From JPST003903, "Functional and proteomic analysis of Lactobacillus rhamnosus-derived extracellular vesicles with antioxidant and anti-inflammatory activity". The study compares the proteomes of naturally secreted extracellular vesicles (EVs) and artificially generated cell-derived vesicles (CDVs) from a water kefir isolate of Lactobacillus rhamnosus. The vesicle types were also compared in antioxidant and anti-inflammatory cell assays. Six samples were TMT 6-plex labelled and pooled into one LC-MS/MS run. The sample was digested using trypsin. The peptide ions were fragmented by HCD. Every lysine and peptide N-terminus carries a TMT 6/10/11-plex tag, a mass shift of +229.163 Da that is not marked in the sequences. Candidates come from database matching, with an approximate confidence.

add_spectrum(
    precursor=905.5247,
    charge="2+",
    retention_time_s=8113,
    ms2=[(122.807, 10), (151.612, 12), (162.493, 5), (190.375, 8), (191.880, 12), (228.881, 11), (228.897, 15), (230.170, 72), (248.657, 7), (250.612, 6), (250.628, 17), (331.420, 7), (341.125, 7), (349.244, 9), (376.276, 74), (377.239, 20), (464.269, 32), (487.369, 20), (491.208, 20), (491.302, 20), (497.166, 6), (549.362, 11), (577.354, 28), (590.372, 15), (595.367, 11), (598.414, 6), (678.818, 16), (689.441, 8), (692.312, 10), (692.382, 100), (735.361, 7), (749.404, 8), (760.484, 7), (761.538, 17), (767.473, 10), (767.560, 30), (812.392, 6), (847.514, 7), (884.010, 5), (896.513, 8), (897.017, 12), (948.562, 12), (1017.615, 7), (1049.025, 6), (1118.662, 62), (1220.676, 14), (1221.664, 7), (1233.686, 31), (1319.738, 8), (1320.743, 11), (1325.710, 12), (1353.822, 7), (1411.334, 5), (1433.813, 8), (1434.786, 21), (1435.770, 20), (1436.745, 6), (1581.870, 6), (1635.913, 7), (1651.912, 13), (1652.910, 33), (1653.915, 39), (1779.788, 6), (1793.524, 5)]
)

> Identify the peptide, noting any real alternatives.
FSIN(deam)GITSAVVDK [99%]

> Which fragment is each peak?
692.382  b4
376.276  y1
230.170  tag ion
1118.662  y9
464.269  b2
1233.686  y10
577.354  b3
1434.786  b12
491.302  y2
377.239  b1
590.372  y3
1220.676  b10
948.562  y7
897.017  precursor-NH3++
549.362  a3
1320.743  b11 13C
349.244  a1
896.513  precursor-H2O++
749.404  b5
689.441  y4
1433.813  y12
1319.738  b11
847.514  y6
760.484  y5

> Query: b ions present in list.
b1, b2, b3, b4, b5, b10, b11 and b12.

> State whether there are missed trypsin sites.
Zero missed sites.

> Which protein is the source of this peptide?
Probable septum site-determining protein MinC (minC, A0A0E3D0Z0), residues 75 to 87.